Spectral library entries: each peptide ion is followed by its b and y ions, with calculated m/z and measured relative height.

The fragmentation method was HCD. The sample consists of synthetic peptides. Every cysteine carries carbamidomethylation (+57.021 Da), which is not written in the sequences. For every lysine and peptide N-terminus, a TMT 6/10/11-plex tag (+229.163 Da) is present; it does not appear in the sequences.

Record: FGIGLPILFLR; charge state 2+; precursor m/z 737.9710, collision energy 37
	[175.119, 640] = y1
	[288.203, 70] = y2
	[377.239, 290] = b1
	[434.260, 340] = b2
	[435.271, 100] = y3
	[464.803, 20] = y8^2+
	[521.345, 20] = y9^2+
	[547.344, 230] = b3
	[548.355, 90] = y4
	[604.366, 460] = b4
	[661.440, 20] = y5
	[717.450, 1000] = b5
	[758.492, 360] = y6
	[814.502, 60] = b6
	[871.576, 70] = y7
	[927.586, 460] = b7
	[928.598, 560] = y8
	[1040.671, 260] = b8
	[1041.682, 210] = y9
	[1098.703, 520] = y10
	[1187.739, 110] = b9
	[1300.823, 100] = b10

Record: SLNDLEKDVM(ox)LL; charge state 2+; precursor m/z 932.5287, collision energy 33
	[245.186, 10] = y2
	[317.202, 150] = b1
	[392.221, 30] = y3
	[430.286, 120] = b2
	[544.329, 80] = b3
	[629.874, 120] = b7^2+
	[659.356, 440] = b4
	[687.387, 1000] = b8^2+
	[736.922, 470] = b9^2+
	[772.440, 50] = b5
	[810.439, 300] = b10^2+
	[866.981, 210] = b11^2+
	[963.575, 30] = y6
	[1092.617, 10] = y7
	[1205.701, 50] = y8
	[1373.768, 10] = b8

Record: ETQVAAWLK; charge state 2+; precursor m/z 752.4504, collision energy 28
	[359.213, 580] = b1
	[376.276, 870] = y1
	[460.260, 300] = b2
	[489.360, 640] = y2
	[588.319, 850] = b3
	[675.439, 610] = y3
	[687.387, 740] = b4
	[746.476, 520] = y4
	[758.425, 840] = b5
	[817.513, 780] = y5
	[829.462, 1000] = b6
	[916.582, 340] = y6
	[1015.541, 470] = b7
	[1044.640, 170] = y7
	[1128.625, 330] = b8
	[1145.688, 360] = y8

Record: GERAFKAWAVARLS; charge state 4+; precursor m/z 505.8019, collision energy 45
	[106.050, 120] = y1
	[219.134, 90] = y2
	[273.174, 40] = y5^2+
	[286.671, 400] = b3^2+
	[287.192, 140] = b1
	[375.235, 80] = y3
	[395.724, 70] = b5^2+
	[406.917, 120] = b7^3+
	[416.234, 370] = b2
	[446.272, 430] = y4
	[459.945, 320] = y10^3+
	[468.943, 330] = b8^3+
	[483.624, 500] = y11^3+
	[492.622, 660] = b9^3+
	[525.645, 420] = b10^3+
	[535.658, 80] = y12^3+
	[545.341, 440] = y5
	[549.324, 310] = b11^3+
	[572.335, 110] = b3
	[574.353, 110] = b6^2+
	[601.358, 460] = b12^3+
	[609.872, 170] = b7^2+
	[615.880, 220] = y9^2+
	[616.378, 1000] = y6
	[643.372, 50] = b4
	[689.414, 210] = y10^2+
	[702.911, 210] = b8^2+
	[724.932, 230] = y11^2+
	[738.430, 230] = b9^2+
	[787.964, 70] = b10^2+
	[790.441, 230] = b5
	[802.457, 430] = y7
	[873.494, 330] = y8

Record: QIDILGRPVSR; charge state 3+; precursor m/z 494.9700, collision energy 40
	[175.119, 260] = y1
	[229.640, 60] = y4^2+
	[262.151, 40] = y2
	[307.690, 20] = y5^2+
	[336.201, 40] = y6^2+
	[358.229, 240] = b1
	[361.219, 20] = y3
	[392.743, 50] = y7^2+
	[449.285, 950] = y8^2+
	[458.272, 460] = y4
	[471.313, 140] = b2
	[506.799, 40] = y9^2+
	[513.319, 120] = b7^2+
	[561.845, 10] = b8^2+
	[563.341, 80] = y10^2+
	[586.340, 1000] = b3
	[654.896, 110] = b10^2+
	[699.424, 230] = b4
	[784.479, 20] = y7
	[812.508, 40] = b5
	[869.529, 20] = b6
	[1012.590, 10] = y9

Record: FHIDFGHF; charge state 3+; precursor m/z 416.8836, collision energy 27
	[166.086, 240] = y1
	[257.652, 380] = b2^2+
	[303.145, 180] = y2
	[314.194, 80] = b3^2+
	[360.167, 120] = y3
	[368.177, 30] = y6^2+
	[371.708, 390] = b4^2+
	[377.239, 330] = b1
	[445.242, 60] = b5^2+
	[473.753, 400] = b6^2+
	[507.235, 210] = y4
	[514.298, 1000] = b2
	[542.282, 110] = b7^2+
	[622.262, 480] = y5
	[735.346, 120] = y6
	[742.409, 80] = b4
	[889.477, 50] = b5
	[946.498, 230] = b6

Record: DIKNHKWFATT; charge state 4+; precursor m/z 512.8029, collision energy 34
	[120.066, 100] = y1
	[221.113, 90] = y2
	[345.197, 60] = b1
	[356.219, 260] = b5^3+
	[408.273, 70] = b3^2+
	[458.281, 90] = b2
	[465.295, 480] = b4^2+
	[475.304, 1000] = b6^3+
	[533.824, 80] = b5^2+
	[537.331, 230] = b7^3+
	[586.354, 230] = b8^3+
	[610.033, 160] = b9^3+
	[643.715, 20] = b10^3+

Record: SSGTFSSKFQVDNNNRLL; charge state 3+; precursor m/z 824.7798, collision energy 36
	[132.102, 30] = y1
	[245.186, 50] = y2
	[317.202, 170] = b1
	[401.287, 40] = y3
	[404.234, 120] = b2
	[461.256, 40] = b3
	[515.330, 60] = y4
	[562.303, 190] = b4
	[620.851, 320] = b8^2+
	[629.373, 70] = y5
	[694.385, 230] = b9^2+
	[709.372, 140] = b5
	[743.416, 1000] = y6
	[758.414, 430] = b10^2+
	[795.452, 50] = y11^2+
	[796.404, 150] = b6
	[807.948, 180] = b11^2+
	[838.968, 50] = y12^2+
	[858.443, 180] = y7
	[865.462, 510] = b12^2+
	[882.484, 70] = y13^2+
	[922.483, 110] = b13^2+
	[956.018, 70] = y14^2+
	[957.511, 130] = y8
	[979.505, 70] = b14^2+
	[1035.052, 40] = y16^2+
	[1036.526, 110] = b15^2+
	[1078.568, 100] = y17^2+
	[1085.570, 110] = y9
	[1232.638, 90] = y10

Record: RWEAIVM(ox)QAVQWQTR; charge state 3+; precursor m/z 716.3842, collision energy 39
	[175.119, 630] = y1
	[193.639, 70] = b1^2+
	[276.167, 230] = y2
	[286.679, 40] = b2^2+
	[351.200, 780] = b3^2+
	[386.271, 130] = b1
	[386.719, 800] = b4^2+
	[404.225, 280] = y3
	[443.261, 1000] = b5^2+
	[492.795, 850] = b6^2+
	[566.313, 410] = b7^2+
	[590.305, 560] = y4
	[630.342, 340] = b8^2+
	[665.861, 200] = b9^2+
	[701.393, 240] = b3
	[715.395, 90] = b10^2+
	[718.363, 790] = y5
	[772.430, 470] = b4
	[779.424, 70] = b11^2+
	[817.432, 680] = y6
	[885.514, 390] = b5
	[888.469, 630] = y7
	[984.583, 250] = b6
	[1016.527, 360] = y8

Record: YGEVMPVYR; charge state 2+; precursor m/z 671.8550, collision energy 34
	[175.119, 590] = y1
	[338.182, 50] = y2
	[393.234, 250] = b1
	[450.255, 110] = b2
	[534.303, 150] = y4
	[579.298, 400] = b3
	[665.344, 110] = y5
	[678.366, 660] = b4
	[764.412, 250] = y6
	[809.406, 1000] = b5
	[893.455, 50] = y7
	[906.459, 120] = b6
	[950.476, 540] = y8
	[1005.528, 430] = b7
	[1168.591, 180] = b8

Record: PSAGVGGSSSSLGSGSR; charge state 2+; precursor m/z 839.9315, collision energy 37
	[175.119, 670] = y1
	[262.151, 60] = y2
	[319.172, 150] = y3
	[327.223, 70] = b1
	[406.204, 140] = y4
	[414.255, 900] = b2
	[463.226, 290] = y5
	[485.292, 650] = b3
	[542.314, 910] = b4
	[576.310, 220] = y6
	[641.382, 720] = b5
	[663.342, 210] = y7
	[698.403, 340] = b6
	[750.374, 190] = y8
	[755.425, 300] = b7
	[837.406, 170] = y9
	[842.457, 300] = b8
	[924.438, 120] = y10
	[929.489, 220] = b9
	[981.460, 250] = y11
	[1016.521, 270] = b10
	[1038.481, 1000] = y12
	[1103.553, 450] = b11
	[1137.549, 300] = y13
	[1194.571, 910] = y14
	[1216.637, 250] = b12
	[1265.608, 500] = y15
	[1273.659, 150] = b13
	[1352.640, 430] = y16
	[1360.691, 100] = b14
	[1417.712, 40] = b15